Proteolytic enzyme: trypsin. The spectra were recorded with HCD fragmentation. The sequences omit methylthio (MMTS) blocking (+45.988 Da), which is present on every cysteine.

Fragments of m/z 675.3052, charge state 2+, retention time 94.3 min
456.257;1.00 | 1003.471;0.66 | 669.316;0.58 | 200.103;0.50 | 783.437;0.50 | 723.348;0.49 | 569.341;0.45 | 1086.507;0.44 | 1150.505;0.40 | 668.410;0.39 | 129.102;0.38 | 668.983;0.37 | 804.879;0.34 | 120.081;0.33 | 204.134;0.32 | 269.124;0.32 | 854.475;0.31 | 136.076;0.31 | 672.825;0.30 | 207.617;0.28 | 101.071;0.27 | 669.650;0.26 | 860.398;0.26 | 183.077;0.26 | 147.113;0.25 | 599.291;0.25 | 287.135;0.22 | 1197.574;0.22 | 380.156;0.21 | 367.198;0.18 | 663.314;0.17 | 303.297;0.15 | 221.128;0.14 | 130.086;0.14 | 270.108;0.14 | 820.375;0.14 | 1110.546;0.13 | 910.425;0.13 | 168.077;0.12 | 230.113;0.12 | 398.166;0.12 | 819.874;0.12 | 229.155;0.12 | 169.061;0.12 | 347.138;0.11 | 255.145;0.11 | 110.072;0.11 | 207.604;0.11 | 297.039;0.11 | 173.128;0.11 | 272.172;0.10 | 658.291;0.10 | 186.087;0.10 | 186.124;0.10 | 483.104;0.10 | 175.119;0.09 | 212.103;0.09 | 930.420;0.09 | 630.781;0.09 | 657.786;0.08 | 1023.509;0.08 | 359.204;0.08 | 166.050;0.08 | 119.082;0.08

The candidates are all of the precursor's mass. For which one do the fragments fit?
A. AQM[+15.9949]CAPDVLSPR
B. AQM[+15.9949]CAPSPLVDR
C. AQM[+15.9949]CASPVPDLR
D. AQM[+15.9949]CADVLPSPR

D fits best.

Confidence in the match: 99%
Peak labels: {"immonium Q": 101.071, "y1": 175.119, "b2-17": 183.077, "b2": 200.103, "y2-17": 255.145, "y2": 272.172, "b3": 347.138, "y3": 359.204, "y4": 456.257, "int(M[+15.9949]CAD)": 483.104, "y5": 569.341, "y11-18^2": 630.781, "y6": 668.410, "y7": 783.437, "y8": 854.475, "y9": 1003.471, "y10-64": 1086.507, "y10": 1150.505}
Further peaks fit a co-eluting peptide: QGTQYTFSSIEREEYGK (3+, m/z 674.98): y1 147.113, b2 186.087, y2 204.134, b3 287.135, y3 367.198, y7 910.425, y8 1023.509, y9 1110.546, y10 1197.574